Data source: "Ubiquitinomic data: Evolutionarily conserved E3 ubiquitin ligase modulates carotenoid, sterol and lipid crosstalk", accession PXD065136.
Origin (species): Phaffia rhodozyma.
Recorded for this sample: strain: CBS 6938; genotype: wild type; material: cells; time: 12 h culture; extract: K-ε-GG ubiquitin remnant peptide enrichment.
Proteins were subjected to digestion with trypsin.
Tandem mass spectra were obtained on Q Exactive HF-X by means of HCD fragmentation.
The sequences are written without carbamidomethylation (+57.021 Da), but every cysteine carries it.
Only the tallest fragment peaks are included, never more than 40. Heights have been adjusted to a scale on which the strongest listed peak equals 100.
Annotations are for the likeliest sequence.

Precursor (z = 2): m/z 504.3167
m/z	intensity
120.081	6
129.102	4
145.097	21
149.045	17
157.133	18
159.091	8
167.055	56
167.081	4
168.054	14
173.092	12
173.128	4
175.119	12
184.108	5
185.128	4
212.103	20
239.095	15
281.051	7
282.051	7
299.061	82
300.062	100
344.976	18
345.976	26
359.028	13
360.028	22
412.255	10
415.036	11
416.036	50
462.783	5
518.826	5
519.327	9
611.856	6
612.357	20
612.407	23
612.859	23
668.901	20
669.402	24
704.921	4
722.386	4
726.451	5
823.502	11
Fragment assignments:
129.102,y1-H2O
157.133,a2
185.128,b2
412.255,y8^2
612.407,y6
726.451,y7
823.502,y8
Best hit: AIPNPALLAK
How sure: probable, 90%
Mods: none
Elemental formula: C47H82N12O12
Monoisotopic mass: 1006.6175 Da
Share of listed intensity explained: 10%
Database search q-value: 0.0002
Neutral mass: 1006.619 Da
Order not shown by the fragments: A1-I2, P5-K10